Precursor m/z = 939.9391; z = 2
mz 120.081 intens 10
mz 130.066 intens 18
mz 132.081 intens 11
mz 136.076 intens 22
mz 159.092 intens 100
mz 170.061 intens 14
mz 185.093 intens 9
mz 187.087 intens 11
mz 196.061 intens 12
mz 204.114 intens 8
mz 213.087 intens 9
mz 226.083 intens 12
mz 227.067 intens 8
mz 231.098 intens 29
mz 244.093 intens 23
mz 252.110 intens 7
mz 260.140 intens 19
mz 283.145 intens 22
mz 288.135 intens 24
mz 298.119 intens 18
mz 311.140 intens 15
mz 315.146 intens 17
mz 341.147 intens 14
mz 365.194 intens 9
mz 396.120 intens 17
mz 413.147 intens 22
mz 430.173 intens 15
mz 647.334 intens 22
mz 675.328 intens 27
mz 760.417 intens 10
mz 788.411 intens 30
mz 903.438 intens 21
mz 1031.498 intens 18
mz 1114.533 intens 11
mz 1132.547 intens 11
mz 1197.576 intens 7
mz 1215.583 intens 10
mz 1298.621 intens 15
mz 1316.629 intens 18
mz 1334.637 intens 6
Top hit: YFLNHIDQTTTWQDP (near certain)
PTMs: none
Formula: C86H119N21O27
Error: +2.8 ppm
Order not shown by the fragments: Y1-F2, L3-H5, W12-Q13, D14-P15
Interpreted peaks:
mz 120.081 intens 10 Imm-F
mz 130.066 intens 18 ?
mz 132.081 intens 11 ?
mz 136.076 intens 22 Imm-Y
mz 159.092 intens 100 Imm-W
mz 170.061 intens 14 ?
mz 185.093 intens 9 ?
mz 187.087 intens 11 ?
mz 196.061 intens 12 ?
mz 204.114 intens 8 ?
mz 213.087 intens 9 y2-H2O
mz 226.083 intens 12 ?
mz 227.067 intens 8 ?
mz 231.098 intens 29 y2
mz 244.093 intens 23 internal DQ
mz 252.110 intens 7 internal NH
mz 260.140 intens 19 internal TW-CO
mz 283.145 intens 22 a2
mz 288.135 intens 24 internal TW
mz 298.119 intens 18 ?
mz 311.140 intens 15 b2
mz 315.146 intens 17 internal WQ
mz 341.147 intens 14 y3-H2O
mz 365.194 intens 9 internal LNH
mz 396.120 intens 17 ?
mz 413.147 intens 22 ?
mz 430.173 intens 15 internal WQD
mz 647.334 intens 22 a5
mz 675.328 intens 27 b5
mz 760.417 intens 10 a6
mz 788.411 intens 30 b6
mz 903.438 intens 21 b7
mz 1031.498 intens 18 b8
mz 1114.533 intens 11 b9-H2O
mz 1132.547 intens 11 b9
mz 1197.576 intens 7 ?
mz 1215.583 intens 10 b10-H2O
mz 1298.621 intens 15 ?
mz 1316.629 intens 18 b11-H2O
mz 1334.637 intens 6 b11

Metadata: The biological source of the sample is Homo sapiens. Conditions of this sample: strain: HEK293T; material: cells; genotype: Flag-YAP with HA-TAK1 kinase-dead overexpression; extract: anti-Flag immunoprecipitate (YAP). Protein cleavage by trypsin. MS instrument: LTQ Orbitrap Elite | fragmentation: HCD.